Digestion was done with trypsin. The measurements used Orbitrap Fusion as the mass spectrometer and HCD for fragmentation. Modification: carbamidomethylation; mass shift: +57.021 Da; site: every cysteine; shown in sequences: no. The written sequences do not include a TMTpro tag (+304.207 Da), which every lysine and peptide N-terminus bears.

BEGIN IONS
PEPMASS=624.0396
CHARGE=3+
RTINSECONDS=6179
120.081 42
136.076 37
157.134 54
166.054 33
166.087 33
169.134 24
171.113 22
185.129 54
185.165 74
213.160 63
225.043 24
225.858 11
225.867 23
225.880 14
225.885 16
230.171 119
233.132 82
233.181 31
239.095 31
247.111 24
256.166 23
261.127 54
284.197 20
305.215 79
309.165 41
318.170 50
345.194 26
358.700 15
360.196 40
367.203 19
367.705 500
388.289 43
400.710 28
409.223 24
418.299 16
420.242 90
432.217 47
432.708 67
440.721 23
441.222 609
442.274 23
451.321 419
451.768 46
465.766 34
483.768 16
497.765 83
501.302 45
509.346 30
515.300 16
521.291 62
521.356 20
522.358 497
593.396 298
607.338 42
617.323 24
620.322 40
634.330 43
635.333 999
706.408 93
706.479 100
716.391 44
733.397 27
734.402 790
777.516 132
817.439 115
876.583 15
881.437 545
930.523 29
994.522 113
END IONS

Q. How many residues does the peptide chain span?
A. 12 residues long.

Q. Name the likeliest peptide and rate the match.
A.
1) DTNVM(ox)LVALAAK (0.99)

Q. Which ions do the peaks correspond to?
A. 157.134 is int(AL-28), 171.113 is int(VA), 185.129 is int(AL), 185.165 is int(LV-28), 213.160 is int(LV), 233.132 is int(M(ox)L-28), 247.111 is int(VM(ox)), 256.166 is int(ALA), 261.127 is int(M(ox)L), 284.197 is int(LVA), 305.215 is intact tag, 360.196 is int(VM(ox)L), 420.242 is b1, 451.321 is y1, 521.291 is b2, 522.358 is y2, 593.396 is y3, 607.338 is a3, 617.323 is b3-18, 635.333 is b3, 706.408 is a4, 706.479 is y4, 716.391 is b4-18, 734.402 is b4, 777.516 is y5, 817.439 is b5-64, 876.583 is y6, 881.437 is b5, 930.523 is b6-64, 994.522 is b6

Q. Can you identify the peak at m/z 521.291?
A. That's b2 at m/z 521.291, in other words the first 2 residues (DT), charge 1+.